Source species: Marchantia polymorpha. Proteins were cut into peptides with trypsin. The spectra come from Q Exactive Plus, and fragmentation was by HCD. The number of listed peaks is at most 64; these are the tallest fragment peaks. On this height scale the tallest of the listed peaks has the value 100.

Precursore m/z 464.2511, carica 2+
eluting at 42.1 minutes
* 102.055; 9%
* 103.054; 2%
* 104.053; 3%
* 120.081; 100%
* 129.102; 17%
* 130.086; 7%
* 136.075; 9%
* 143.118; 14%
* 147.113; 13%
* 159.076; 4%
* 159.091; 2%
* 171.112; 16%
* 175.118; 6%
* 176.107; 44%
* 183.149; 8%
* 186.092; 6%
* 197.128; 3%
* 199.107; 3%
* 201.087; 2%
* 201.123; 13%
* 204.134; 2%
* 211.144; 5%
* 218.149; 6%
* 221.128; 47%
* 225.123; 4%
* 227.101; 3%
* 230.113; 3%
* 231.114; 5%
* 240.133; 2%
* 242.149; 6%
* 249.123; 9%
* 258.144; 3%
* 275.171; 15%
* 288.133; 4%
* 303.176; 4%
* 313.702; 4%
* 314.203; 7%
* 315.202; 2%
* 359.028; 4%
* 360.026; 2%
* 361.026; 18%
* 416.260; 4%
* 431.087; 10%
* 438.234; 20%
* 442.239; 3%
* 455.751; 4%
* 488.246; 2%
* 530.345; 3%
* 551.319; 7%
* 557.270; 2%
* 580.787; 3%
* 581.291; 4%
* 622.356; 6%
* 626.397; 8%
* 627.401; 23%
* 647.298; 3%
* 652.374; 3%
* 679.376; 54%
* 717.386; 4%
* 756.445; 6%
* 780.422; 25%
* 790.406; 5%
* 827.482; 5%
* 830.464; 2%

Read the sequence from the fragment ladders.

With a charge of 2+, the precursor at m/z 464.2511 amounts to 926.488 Da as a neutral molecule.

y series read C-terminus first; origin at water plus a proton (19.018):
y1 147.113: +128.095 = K
y2 218.149: +71.036 = A
y3 275.171: +57.022 = G
y4 438.234: +163.063 = Y
y5 551.319: +113.085 = L/I
y6 622.356: +71.037 = A
y7 679.376: +57.020 = G
y8 780.422: +101.046 = T
Last y ion to MH+: 147.07 = F

The peptide assignment is FTGAIYGAK, for which the calculated mass is 926.486 Da. Note that the steps do not separate L from I.

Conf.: 0.99
Fragment ions: 120.081: F immonium, 129.102: y1-H2O, 130.086: y1-NH3, 136.075: Y immonium, 147.113: y1, 159.076: int TG, 201.123: y2-NH3, 218.149: y2, 221.128: a2, 230.113: int TGA, 231.114: b2-H2O, 242.149: int GAI, 249.123: b2, 258.144: y3-NH3, 275.171: y3, 288.133: b3-H2O, 438.234: y4, 551.319: y5, 622.356: y6, 679.376: y7, 780.422: y8